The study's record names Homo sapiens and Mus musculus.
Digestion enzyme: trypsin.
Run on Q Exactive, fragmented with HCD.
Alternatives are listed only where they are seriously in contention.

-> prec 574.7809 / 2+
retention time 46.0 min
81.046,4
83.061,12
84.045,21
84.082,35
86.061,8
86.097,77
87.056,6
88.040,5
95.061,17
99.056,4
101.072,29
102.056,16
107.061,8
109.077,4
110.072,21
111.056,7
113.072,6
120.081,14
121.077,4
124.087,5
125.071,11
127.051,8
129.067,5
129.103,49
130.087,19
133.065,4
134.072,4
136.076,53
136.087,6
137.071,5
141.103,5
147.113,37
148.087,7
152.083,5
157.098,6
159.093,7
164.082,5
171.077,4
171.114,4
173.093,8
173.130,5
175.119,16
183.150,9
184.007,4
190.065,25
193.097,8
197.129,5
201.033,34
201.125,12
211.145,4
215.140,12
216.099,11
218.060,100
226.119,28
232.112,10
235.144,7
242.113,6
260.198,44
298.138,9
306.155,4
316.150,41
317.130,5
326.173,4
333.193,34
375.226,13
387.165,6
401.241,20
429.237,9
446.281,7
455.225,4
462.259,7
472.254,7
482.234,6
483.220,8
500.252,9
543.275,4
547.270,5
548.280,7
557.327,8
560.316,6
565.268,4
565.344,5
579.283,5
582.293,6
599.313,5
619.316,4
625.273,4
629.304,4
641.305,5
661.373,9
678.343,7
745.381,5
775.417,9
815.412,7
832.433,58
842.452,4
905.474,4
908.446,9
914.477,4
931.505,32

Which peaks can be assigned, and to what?
147.113 -> y1 | 333.193 -> y2 | 446.281 -> y3 | 560.316 -> y4 | 661.373 -> y5 | 775.417 -> y6 | 832.433 -> y7 | 931.505 -> y8 | 218.060 -> b2 | 317.130 -> b3 | 129.103 -> y1-H2O | 130.087 -> y1-NH3 | 815.412 -> y7-NH3 | 914.477 -> y8-NH3 | 190.065 -> a2 | 387.165 -> GNTN internal | 84.082 -> imm(K-NH3) | 86.097 -> imm(L/I) | 87.056 -> imm(N) | 159.093 -> imm(W)

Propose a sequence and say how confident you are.
GC(cam)VGNTNIWK - very high